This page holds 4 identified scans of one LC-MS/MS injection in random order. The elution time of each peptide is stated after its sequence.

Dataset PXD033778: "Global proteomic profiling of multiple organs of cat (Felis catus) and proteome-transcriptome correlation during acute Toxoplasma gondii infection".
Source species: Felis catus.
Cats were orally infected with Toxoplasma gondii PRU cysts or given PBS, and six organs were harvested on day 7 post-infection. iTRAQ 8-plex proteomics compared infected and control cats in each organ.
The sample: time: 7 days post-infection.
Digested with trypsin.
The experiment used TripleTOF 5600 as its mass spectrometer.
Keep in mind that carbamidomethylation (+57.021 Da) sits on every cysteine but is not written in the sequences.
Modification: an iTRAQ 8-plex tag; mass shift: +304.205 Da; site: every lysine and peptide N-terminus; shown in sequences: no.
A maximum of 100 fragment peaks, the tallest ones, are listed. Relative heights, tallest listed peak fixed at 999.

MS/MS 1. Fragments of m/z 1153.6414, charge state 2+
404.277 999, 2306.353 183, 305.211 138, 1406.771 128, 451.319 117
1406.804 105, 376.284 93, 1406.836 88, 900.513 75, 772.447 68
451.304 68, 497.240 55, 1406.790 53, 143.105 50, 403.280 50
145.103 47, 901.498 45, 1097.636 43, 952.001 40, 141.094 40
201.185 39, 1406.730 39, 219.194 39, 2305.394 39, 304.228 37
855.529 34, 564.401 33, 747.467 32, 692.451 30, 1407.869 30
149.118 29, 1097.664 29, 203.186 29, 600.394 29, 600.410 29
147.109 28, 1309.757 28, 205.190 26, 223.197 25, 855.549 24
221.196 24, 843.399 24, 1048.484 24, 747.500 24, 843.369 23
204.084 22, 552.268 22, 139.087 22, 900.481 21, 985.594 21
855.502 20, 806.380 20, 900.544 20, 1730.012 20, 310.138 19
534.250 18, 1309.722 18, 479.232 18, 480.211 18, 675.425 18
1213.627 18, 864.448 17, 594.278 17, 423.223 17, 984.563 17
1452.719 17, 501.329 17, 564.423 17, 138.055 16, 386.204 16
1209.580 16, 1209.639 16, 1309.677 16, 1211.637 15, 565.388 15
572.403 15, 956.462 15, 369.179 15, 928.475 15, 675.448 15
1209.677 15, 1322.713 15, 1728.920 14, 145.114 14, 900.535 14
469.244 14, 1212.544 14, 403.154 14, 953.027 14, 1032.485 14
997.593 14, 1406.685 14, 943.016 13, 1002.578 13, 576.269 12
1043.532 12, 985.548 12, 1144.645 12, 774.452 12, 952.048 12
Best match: VPVGDQPPDIEYQIK (99%)
Fragment assignments: {"whole tag": 305.211, "int(PPD)": 310.138, "int(PVGD)": 369.179, "a1+": 376.284, "b1+": 404.277, "int(PPDI)": 423.223, "y1+": 451.319, "b2+": 501.329, "int(PPDIE)": 552.268, "y2+": 564.401, "a3+": 572.403, "b3+": 600.410, "y3-NH3+": 675.425, "y3+": 692.451, "b5+": 772.447, "y4+": 855.529, "b6+": 900.513, "y14-H2O++": 943.016, "y14++": 952.001, "y5+": 984.563, "y6+": 1097.664, "precursor-H2O++": 1144.645, "b9+": 1209.639, "y8+": 1309.722, "b10+": 1322.713, "y9+": 1406.790}
Eluted at 33.4 min

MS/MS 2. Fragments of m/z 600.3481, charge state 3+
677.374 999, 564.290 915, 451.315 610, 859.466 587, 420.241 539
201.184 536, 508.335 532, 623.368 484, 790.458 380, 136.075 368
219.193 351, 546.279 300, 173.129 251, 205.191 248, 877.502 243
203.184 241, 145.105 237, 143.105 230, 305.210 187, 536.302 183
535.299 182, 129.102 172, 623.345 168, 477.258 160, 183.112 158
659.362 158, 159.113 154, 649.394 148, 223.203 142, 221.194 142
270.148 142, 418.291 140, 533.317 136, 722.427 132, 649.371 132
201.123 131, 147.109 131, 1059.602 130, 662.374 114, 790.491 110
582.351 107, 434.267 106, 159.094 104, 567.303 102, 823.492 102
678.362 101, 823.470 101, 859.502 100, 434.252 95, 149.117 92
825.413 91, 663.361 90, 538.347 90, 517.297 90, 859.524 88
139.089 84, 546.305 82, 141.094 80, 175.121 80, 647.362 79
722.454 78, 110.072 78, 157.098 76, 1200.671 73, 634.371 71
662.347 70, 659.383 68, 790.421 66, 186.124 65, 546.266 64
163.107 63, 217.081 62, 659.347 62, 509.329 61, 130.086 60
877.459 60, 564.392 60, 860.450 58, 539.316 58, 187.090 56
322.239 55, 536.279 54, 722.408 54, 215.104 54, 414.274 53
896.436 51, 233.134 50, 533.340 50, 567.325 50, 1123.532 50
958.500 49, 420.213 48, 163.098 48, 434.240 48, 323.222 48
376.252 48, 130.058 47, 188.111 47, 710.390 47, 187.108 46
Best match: DGSILSVTVDGK (99%)
Fragment assignments: {"int(SV-CO)": 159.113, "int(SI-CO)": 173.129, "int(SI-H2O)": 183.112, "int(SV)": 187.108, "int(SI)": 201.123, "int(VD)": 215.104, "whole tag": 305.210, "b1+": 420.241, "y1+": 451.315, "b2+": 477.258, "y2+": 508.335, "a3+": 536.302, "b3-H2O+": 546.279, "b3+": 564.290, "y3+": 623.368, "b4-H2O+": 659.362, "b4+": 677.374, "y4+": 722.427, "b5+": 790.458, "y5+": 823.492, "b6-H2O+": 859.466, "b6+": 877.502, "b8-H2O+": 1059.602}
Eluted at 32.3 min

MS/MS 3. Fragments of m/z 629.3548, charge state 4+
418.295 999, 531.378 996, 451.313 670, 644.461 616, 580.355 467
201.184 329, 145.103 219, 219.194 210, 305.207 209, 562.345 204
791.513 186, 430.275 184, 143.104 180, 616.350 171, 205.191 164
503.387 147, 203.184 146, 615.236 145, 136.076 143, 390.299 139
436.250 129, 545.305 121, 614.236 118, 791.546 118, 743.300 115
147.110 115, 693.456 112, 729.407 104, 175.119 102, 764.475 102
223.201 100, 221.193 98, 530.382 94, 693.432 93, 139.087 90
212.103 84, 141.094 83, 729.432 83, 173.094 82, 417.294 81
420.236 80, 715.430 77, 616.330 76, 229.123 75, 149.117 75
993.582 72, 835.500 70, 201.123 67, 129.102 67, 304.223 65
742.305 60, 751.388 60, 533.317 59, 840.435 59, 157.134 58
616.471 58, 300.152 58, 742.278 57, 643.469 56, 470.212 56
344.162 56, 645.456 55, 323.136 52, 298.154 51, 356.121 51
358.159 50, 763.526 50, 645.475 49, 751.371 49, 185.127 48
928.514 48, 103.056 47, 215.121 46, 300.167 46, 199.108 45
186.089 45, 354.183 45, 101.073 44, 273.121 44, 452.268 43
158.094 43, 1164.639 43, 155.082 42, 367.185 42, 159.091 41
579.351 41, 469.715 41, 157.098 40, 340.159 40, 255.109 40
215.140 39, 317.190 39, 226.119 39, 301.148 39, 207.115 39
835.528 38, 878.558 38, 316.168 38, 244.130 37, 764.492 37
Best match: LLLFSDGNSQGATAAAIEK (99%)
Fragment assignments: {"int(AI-CO)": 157.134, "int(AI)": 185.127, "int(ATA)": 244.130, "int(GATA)": 301.148, "a1+": 390.299, "b1+": 418.295, "y1+": 451.313, "a2+": 503.387, "b2+": 531.378, "y2-H2O+": 562.345, "y2+": 580.355, "a3+": 616.471, "b3+": 644.461, "y3+": 693.432, "y4+": 764.475, "b4+": 791.513, "y5+": 835.528, "b5+": 878.558, "b6+": 993.582, "b8+": 1164.639}
Eluted at 43.3 min

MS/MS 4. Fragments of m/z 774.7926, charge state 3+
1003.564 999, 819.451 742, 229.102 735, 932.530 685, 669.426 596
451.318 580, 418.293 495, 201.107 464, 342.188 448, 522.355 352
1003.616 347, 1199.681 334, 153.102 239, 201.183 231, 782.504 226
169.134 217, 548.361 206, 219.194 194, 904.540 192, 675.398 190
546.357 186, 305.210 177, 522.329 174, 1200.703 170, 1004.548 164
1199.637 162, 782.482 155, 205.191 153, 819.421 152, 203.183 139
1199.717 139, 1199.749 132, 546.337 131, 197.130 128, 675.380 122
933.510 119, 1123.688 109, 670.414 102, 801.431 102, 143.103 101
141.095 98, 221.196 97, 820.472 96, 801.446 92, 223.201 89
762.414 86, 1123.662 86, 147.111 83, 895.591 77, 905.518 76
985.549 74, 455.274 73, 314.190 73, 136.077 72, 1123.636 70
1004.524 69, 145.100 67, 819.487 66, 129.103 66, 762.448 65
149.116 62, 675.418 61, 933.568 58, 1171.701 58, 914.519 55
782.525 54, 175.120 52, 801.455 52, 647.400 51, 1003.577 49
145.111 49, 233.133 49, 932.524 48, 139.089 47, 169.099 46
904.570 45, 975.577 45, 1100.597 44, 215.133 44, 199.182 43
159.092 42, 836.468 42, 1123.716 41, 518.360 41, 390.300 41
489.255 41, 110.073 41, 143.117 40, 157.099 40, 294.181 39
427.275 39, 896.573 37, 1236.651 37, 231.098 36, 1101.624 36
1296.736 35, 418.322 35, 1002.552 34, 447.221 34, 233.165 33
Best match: LQESGLAPVPMIIFAK (99%)
Fragment assignments: {"int(PVP)": 294.181, "whole tag": 305.210, "a1+": 390.300, "b1+": 418.293, "y1+": 451.318, "a2+": 518.360, "y2+": 522.355, "b2+": 546.357, "a3+": 647.400, "y3+": 669.426, "b3+": 675.398, "y4+": 782.504, "b5-H2O+": 801.446, "b5+": 819.451, "y5+": 895.591, "a6+": 904.540, "b6-H2O+": 914.519, "b6+": 932.530, "a7+": 975.577, "b7-H2O+": 985.549, "b7+": 1003.577, "y7+": 1123.688, "a9+": 1171.701, "b9+": 1199.681, "b10+": 1296.736}
Eluted at 49.8 min